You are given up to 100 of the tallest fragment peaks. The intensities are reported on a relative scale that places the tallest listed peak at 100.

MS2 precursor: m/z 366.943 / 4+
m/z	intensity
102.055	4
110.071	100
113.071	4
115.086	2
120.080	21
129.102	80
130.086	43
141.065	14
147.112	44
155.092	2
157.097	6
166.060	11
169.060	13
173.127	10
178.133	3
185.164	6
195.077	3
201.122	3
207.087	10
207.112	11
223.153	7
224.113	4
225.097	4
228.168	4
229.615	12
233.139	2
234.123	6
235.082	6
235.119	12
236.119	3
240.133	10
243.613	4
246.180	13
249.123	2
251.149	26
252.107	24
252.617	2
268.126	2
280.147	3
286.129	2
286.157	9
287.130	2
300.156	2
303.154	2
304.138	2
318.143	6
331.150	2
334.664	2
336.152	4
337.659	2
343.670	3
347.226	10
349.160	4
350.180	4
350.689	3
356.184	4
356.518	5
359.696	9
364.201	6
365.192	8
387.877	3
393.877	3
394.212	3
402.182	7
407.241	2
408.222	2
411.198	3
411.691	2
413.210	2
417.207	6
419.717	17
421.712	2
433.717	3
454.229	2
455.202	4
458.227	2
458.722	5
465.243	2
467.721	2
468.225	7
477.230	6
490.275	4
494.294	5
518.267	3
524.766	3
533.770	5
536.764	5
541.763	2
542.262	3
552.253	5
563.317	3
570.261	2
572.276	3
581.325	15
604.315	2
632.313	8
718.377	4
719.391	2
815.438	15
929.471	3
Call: EGVLHNPHSFTVK
Match confidence: 99%
Other possibilities: none found
PTMs: none
Formula: C66H101N19O19
Cleavages seen: 10 of 12
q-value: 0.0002
Peak labels:
a(1): 102.055
imm(H): 110.071
imm(F): 120.080
y(1)-H2O: 129.102
y(1)-NH3: 130.086
y(1): 147.112
int GV: 157.097
b(2)-H2O: 169.060
int TV-CO: 173.127
int TV: 201.122
int HS-H2O: 207.087
int LH-CO: 223.153
int HN-CO: 224.113
int HS: 225.097
y(2)-H2O: 228.168
int PH: 235.119
y(6)+++: 240.133
y(2): 246.180
int FT: 249.123
int LH: 251.149
int HN: 252.107
b(3)-H2O: 268.126
int SFT-H2O: 318.143
int SFT: 336.152
y(3): 347.226
int HNP: 349.160
y(6)-H2O++: 350.689
y(9)+++: 356.184
y(9)+++ M+1: 356.518
y(6)++: 359.696
int LHN: 365.192
y(10)+++: 393.877
y(10)+++ M+1: 394.212
int GVLH: 407.241
y(7)++: 408.222
b(8)-H2O++: 433.717
y(8)++: 465.243
b(9)-H2O++: 477.230
y(4): 494.294
b(5)-H2O: 518.267
y(9)-H2O++: 524.766
y(9)++: 533.770
y(5)-H2O: 563.317
int PHSFT: 570.261
y(5): 581.325
b(6)-H2O: 632.313
y(6): 718.377
y(7): 815.438
y(8): 929.471

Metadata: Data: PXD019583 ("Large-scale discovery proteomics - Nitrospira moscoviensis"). The sample material stems from Nitrospira moscoviensis. Experimental condition: run type: fraction series; strain: M-1; genome: NZ_CP011801.1; material: cells; medium: NOB mineral salts medium with nitrite; setting: membrane bioreactor, steady state; extract: soluble protein fraction, high pH reversed-phase fractionated; fraction: high pH fraction 5. Digestion: trypsin. The instrument was Q Exactive.